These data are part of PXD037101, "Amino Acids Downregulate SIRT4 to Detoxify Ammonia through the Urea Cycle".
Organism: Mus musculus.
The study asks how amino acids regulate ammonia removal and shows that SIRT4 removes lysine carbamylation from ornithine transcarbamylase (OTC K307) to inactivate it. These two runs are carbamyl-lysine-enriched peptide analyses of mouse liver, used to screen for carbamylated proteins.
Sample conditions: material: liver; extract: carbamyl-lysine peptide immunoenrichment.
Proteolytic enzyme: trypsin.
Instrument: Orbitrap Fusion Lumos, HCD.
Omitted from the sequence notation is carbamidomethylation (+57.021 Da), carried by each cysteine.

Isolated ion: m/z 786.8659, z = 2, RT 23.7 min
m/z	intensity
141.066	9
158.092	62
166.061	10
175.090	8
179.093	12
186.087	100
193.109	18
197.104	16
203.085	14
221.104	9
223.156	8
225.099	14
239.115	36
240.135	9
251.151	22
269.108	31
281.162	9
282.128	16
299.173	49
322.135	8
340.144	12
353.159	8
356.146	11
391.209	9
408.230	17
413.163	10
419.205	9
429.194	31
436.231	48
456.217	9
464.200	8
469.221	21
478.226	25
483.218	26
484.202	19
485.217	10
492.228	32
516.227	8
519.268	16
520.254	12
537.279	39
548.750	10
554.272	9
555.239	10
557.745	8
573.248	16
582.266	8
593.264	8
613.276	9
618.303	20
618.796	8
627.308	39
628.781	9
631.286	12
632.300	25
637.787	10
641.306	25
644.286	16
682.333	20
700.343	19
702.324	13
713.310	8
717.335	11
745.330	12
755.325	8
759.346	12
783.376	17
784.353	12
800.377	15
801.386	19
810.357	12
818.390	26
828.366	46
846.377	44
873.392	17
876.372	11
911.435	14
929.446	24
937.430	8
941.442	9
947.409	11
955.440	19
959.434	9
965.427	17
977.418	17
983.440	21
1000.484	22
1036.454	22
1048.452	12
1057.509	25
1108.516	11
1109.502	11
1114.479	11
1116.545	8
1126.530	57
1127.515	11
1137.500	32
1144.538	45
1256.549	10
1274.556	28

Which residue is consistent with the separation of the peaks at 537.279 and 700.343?
The distance between the peaks is 163.064, which fits the residue mass of tyrosine (Y), 163.063.

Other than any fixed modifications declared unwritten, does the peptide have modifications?
Negative.

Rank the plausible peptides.
1. NAIHTYTQAGSHMAA, probability 99%

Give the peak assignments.
y4	429.194
y5	516.227
y6	573.248
y7	644.286
y9	873.392
y10	1036.454
y11	1137.500
y12	1274.556
y12++	637.787
b2	186.087
b3	299.173
b4	436.231
b5	537.279
b6	700.343
b7	801.386
b8	929.446
b9	1000.484
b10	1057.509
b11	1144.538
b12++	641.306
y6-H2O	555.239
y8-NH3	755.325
y12-H2O	1256.549
y12-H2O++	628.781
b3-H2O	281.162
b4-NH3	419.205
b5-H2O	519.268
b5-NH3	520.254
b6-H2O	682.333
b7-H2O	783.376
b7-NH3	784.353
b8-H2O	911.435
b8-H2O++	456.217
b9-NH3++	492.228
b11-H2O	1126.530
b11-NH3	1127.515
b12-H2O++	632.300
a2	158.092
a11	1116.545
MA-CO internal	175.090
SH-CO internal	197.104
MA internal	203.085
HT-H2O internal	221.104
IH-CO internal	223.156
SH internal	225.099
HT internal	239.115
IH internal	251.151
HM internal	269.108
HMA internal	340.144
AGSH internal	353.159
GSHM internal	413.163